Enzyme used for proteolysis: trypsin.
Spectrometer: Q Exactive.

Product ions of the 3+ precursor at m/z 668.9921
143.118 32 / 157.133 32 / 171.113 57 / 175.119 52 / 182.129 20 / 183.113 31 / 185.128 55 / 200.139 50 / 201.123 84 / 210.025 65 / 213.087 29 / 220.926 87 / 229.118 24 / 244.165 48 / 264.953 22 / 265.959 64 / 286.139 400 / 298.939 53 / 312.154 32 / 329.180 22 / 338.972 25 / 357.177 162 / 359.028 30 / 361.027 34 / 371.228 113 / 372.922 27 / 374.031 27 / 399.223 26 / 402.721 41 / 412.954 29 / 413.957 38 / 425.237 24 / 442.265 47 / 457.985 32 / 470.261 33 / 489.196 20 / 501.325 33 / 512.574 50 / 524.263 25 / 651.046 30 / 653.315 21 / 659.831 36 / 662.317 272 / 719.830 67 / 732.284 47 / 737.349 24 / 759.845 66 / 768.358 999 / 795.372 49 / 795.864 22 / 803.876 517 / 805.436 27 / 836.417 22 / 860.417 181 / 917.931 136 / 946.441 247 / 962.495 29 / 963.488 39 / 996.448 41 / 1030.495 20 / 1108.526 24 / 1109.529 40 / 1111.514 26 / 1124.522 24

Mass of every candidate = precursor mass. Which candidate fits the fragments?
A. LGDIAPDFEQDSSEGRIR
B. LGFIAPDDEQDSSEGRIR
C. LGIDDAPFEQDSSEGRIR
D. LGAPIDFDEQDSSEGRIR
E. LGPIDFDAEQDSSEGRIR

Candidate A.

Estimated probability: 0.99
Interpreted peaks: 768.358 -> y13++ | 803.876 -> y14++ | 286.139 -> b3+ | 662.317 -> y11++ | 946.441 -> y17++ | 860.417 -> y15++ | 357.177 -> GDIA internal | 917.931 -> y16++ | 371.228 -> a4+ | 201.123 -> DI-CO internal | 719.830 -> y12++ | 759.845 -> y13-NH3++ | 171.113 -> b2+ | 185.128 -> IA internal | 175.119 -> y1+ | 732.284 -> PDFEQD internal | 442.265 -> a5+ | 402.721 -> y7++ | 501.325 -> y4+ | 470.261 -> b5+ | 143.118 -> a2+ | 157.133 -> IA-CO internal | 213.087 -> PD internal | 399.223 -> b4+ | 524.263 -> y9++ | 229.118 -> DI internal | 653.315 -> y11-H2O++ | 1030.495 -> y9-NH3+ | 489.196 -> PDFE internal